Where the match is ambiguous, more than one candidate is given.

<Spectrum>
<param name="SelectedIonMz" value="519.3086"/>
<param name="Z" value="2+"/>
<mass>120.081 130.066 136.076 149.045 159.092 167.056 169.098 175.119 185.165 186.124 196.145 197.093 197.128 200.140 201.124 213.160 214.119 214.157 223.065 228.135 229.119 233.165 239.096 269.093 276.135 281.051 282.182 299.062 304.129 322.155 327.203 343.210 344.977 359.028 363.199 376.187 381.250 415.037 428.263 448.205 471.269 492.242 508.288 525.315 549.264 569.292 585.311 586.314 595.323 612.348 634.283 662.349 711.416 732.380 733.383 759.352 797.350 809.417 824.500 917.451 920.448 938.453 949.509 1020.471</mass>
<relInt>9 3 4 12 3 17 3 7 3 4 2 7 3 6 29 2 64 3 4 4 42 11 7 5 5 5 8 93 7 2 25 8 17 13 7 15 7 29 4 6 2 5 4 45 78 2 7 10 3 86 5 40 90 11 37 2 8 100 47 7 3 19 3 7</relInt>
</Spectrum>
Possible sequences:
- VNIVSPGPVR (0.99)
Mods: none
Formula: C46H80N14O13
Theoretical neutral mass: 1036.6029 Da
Precursor error: -0.3 ppm
Cleavages seen: 6 of 9
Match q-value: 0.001
Measured neutral mass: 1036.603 Da
Residues whose order the peaks leave open: V1-N2, G7-V9
Marked peaks:
175.119: y1
428.263: y4
525.315: y5
612.348: y6
711.416: y7
824.500: y8
214.119: b2
327.203: b3
508.288: y5-NH3
595.323: y6-NH3
197.093: b2-NH3
186.124: a2

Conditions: Organisms in this study: Spodoptera frugiperda and Trichoplusia ni. The sample: strain: High Five; material: cells; extract: tryptic peptides, high pH reversed-phase prefractionated; method: MaxQuant Andromeda peak list, HCD FTMS. For digestion, trypsin was used. Fragments with a clear isotope pattern were recalculated as singly charged ions.